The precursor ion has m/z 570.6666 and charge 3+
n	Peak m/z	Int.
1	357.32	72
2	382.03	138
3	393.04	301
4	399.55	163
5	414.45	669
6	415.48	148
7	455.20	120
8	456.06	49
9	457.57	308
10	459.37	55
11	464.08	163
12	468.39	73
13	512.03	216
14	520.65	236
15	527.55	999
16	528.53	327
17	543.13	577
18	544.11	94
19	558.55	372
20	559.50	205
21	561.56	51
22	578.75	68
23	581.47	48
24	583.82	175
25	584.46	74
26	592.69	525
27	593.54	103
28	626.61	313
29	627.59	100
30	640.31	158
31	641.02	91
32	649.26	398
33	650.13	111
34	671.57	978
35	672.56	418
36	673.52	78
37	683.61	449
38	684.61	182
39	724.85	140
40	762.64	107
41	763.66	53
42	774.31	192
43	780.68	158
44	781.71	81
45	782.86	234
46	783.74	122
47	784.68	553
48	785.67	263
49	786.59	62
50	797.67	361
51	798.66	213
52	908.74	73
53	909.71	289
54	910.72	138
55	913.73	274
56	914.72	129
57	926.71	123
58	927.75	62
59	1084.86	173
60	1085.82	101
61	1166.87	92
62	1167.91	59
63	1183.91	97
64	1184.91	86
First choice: PFVDVLLENGVLPGIK 99%
PTMs: none; Calculated monoisotopic mass: 1708.9764 Da; Bonds covered: 10 of 15; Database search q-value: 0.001; Measured neutral mass: 1708.978 Da
Peaks accounted for:
- 414.45: y(4)
- 527.55: y(5)
- 626.61: y(6)
- 683.61: y(7)
- 797.67: y(8)
- 399.55: y(8)++
- 926.71: y(9)
- 464.08: y(9)++
- 520.65: y(10)++
- 459.37: b(4)
- 558.55: b(5)
- 671.57: b(6)
- 784.68: b(7)
- 393.04: b(7)++
- 913.73: b(8)
- 457.57: b(8)++
- 1084.86: b(10)
- 543.13: b(10)++
- 1183.91: b(11)
- 592.69: b(11)++
- 649.26: b(12)++
- 782.86: b(15)++
- 780.68: y(8)-NH3
- 908.74: y(9)-H2O
- 909.71: y(9)-NH3
- 415.48: y(4) iso1
- 528.53: y(5) iso1
- 627.59: y(6) iso1
- 672.56: b(6) iso1
- 684.61: y(7) iso1
- 781.71: y(8)-NH3 iso1
- 785.67: b(7) iso1
- 798.66: y(8) iso1
- 910.72: y(9)-NH3 iso1
- 914.72: b(8) iso1
- 927.75: y(9) iso1
- 1085.82: b(10) iso1
- 1184.91: b(11) iso1

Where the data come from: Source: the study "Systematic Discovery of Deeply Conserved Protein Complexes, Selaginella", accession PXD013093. The sample material stems from Selaginella moellendorffii. Experimental condition: run type: fraction series; material: green tissue; extract: native protein extract, size exclusion chromatography; fraction: SEC fraction 23. The peptides result from digestion with trypsin. Instrument for these spectra: Orbitrap Fusion Lumos. Fragment masses are of low resolution, good to about 0.5 m/z.